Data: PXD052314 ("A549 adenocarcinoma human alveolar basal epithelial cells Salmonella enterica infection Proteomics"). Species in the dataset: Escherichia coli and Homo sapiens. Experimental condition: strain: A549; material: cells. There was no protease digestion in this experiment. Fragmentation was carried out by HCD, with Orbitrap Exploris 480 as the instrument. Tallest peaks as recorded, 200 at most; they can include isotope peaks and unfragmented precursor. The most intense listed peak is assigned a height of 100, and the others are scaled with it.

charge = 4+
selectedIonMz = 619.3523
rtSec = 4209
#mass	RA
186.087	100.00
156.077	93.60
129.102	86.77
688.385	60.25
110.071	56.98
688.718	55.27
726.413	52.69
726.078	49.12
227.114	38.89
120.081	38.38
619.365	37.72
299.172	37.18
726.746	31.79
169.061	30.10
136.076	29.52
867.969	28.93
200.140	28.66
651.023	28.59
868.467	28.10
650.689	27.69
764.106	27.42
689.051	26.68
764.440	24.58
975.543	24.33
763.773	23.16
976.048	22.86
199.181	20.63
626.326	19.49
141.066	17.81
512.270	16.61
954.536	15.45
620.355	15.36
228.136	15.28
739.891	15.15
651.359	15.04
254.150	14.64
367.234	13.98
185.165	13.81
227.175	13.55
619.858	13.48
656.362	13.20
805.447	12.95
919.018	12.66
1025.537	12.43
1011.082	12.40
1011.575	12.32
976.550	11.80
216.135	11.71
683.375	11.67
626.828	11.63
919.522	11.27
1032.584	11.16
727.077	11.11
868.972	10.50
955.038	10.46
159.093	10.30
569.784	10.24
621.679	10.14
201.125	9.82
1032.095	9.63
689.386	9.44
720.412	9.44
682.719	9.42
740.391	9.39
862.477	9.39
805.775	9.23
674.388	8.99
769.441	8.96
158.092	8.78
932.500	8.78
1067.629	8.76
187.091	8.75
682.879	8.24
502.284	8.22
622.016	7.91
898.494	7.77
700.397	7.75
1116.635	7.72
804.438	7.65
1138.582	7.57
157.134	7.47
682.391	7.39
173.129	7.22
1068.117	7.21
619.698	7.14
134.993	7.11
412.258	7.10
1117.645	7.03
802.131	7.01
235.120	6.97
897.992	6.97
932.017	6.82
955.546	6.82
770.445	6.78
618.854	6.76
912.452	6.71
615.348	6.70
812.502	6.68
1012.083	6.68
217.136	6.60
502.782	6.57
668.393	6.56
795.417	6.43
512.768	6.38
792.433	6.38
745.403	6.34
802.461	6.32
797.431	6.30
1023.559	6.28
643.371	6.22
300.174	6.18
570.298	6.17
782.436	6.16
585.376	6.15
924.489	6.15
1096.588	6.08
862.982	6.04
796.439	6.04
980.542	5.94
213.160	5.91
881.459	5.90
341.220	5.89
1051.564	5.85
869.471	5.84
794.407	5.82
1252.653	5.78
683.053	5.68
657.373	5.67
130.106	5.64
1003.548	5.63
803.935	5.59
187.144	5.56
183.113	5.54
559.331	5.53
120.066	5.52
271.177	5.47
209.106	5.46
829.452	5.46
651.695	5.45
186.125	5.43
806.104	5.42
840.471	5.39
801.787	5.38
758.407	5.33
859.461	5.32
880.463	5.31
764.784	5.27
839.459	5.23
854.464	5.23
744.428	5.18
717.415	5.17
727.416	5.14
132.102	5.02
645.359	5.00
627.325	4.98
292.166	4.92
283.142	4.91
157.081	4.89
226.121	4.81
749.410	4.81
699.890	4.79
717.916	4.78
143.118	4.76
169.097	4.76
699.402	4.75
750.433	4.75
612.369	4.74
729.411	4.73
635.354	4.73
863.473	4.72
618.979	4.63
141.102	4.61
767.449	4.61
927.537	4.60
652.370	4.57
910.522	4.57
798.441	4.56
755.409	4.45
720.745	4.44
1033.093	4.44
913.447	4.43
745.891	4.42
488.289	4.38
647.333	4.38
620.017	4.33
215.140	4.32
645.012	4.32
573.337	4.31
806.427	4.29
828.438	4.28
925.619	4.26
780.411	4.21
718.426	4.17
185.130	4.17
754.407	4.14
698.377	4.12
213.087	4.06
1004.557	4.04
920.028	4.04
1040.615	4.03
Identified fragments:
110.071,H immonium
156.077,y1
157.081,y1 M+1
158.092,a2
169.061,b2-NH3
173.129,int LS-CO
183.113,int LS-H2O
186.087,b2
186.125,int KG
187.091,b2 M+1
199.181,int LL-CO
200.140,int AK
201.125,int LS
209.106,y2-H2O
216.135,int SK
227.114,y2
227.175,int LL
228.136,int NL
271.177,a3
299.172,b3
300.174,b3 M+1
341.220,int NLL
412.258,b4
512.270,y9(2+)
512.768,y9(2+) M+1
569.784,y10(2+)
612.369,b6
621.679,y17(3+)
622.016,y17(3+) M+1
626.326,y11(2+)
626.828,y11(2+) M+1
627.325,y11(2+) M+2
650.689,y18(3+)
651.023,y18(3+) M+1
651.359,y18(3+) M+2
651.695,y18(3+) M+3
688.385,y19(3+)
688.718,y19(3+) M+1
689.051,y19(3+) M+2
689.386,y19(3+) M+3
726.078,y20(3+)
726.413,y20(3+) M+1
726.746,y20(3+) M+2
727.077,y20(3+) M+3
739.891,y13(2+)
740.391,y13(2+) M+1
763.773,y21(3+)
764.106,y21(3+) M+1
764.440,y21(3+) M+2
767.449,b15-NH3(2+)
795.417,y14-NH3(2+)
801.787,y22(3+)
803.935,y14(2+)
804.438,y14(2+) M+1
839.459,y15(2+)
859.461,y16-NH3(2+)
867.969,y16(2+)
868.467,y16(2+) M+1
868.972,y16(2+) M+2
869.471,y16(2+) M+3
932.017,y17(2+)
1023.559,y19-NH3(2+)
Top candidate: ANLLLSKGAKNILDVARQLNDAH
Confidence in the match: secure
Runners-up: none in contention
PTMs: none; Formula: C107H184N34O33; Theoretical neutral mass: 2473.3765 Da; Precursor mass error: +1.4 ppm; Intensity explained: 52%; Species: Homo sapiens